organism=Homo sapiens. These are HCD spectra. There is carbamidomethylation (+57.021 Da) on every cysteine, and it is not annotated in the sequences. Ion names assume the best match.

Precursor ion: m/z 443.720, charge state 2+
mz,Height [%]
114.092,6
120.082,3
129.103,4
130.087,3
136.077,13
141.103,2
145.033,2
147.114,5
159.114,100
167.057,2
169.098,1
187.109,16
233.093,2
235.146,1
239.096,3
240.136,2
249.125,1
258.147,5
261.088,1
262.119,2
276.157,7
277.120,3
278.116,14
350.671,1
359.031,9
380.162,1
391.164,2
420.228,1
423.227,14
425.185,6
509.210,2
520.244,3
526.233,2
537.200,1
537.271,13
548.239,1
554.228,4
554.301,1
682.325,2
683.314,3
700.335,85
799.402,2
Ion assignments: immonium F (120.08) | y(1)-H2O (129.10) | y(1)-NH3 (130.09) | immonium Y (136.08) | y(1) (147.11) | a(2) (159.11) | b(2)-H2O (169.10) | b(2) (187.11) | int FE-CO (249.13) | y(2)-H2O (258.15) | int NF (262.12) | y(2) (276.16) | int FE (277.12) | int YN (278.12) | y(5) 2+ (350.67) | int NFE (391.16) | y(3) (423.23) | int YNF (425.19) | y(4)-NH3 (520.24) | y(4) (537.27) | int YNFE (554.23) | y(5)-H2O (682.33) | y(5)-NH3 (683.31) | y(5) (700.34) | y(6) (799.40)
Suggested sequence: SVYNFEK 0.99
Mods: none
Molecular formula: C41H59N9O13
Matched intensity: 89%
Protein: Origin recognition complex subunit 4 (ORC4, O43929)
Position in protein: 363-369
Taxon: Homo sapiens
Residues the ladder does not order: none